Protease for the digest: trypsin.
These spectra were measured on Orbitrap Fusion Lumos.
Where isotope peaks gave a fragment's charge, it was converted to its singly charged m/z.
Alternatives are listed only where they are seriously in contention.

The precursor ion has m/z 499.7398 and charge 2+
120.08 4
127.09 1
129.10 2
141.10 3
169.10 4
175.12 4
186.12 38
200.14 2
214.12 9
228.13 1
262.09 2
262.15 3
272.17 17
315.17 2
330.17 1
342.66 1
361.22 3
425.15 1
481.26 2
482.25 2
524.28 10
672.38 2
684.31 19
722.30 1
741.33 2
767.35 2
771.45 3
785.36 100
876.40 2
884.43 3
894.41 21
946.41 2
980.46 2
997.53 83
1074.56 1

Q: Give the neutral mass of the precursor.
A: 997.465 Da, calculated as (m/z − 1.00728) × 2.

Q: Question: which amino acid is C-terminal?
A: Arginine, R.

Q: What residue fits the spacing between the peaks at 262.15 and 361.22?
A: It works out to 99.07, which fits valine (V) (residue mass 99.07).

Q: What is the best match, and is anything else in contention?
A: NVTC(cam)YVSR
Assignment confidence: almost certain, 99%
Alternative assignments: none

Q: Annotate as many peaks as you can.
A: 785.36: y6; 186.12: a2; 684.31: y5; 524.28: y4; 214.12: b2; 175.12: y1; 262.15: y2; 361.22: y3; 884.43: y7; 262.09: TC(cam) internal; 315.17: b3; 767.35: y6-H2O; 342.66: y5(2+); 425.15: TC(cam)Y internal

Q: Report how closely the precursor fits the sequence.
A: With a calculated m/z of 499.7398, the error comes to -0.1 ppm.

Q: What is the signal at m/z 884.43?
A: At m/z 884.43: y7, corresponding to the last 7 residues (VTCYVSR), charge 1+.

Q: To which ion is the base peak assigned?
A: For m/z 785.36, the assignment is y6: the last 6 residues (TCYVSR), charge 1+.

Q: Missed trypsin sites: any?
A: Missed cleavages: none.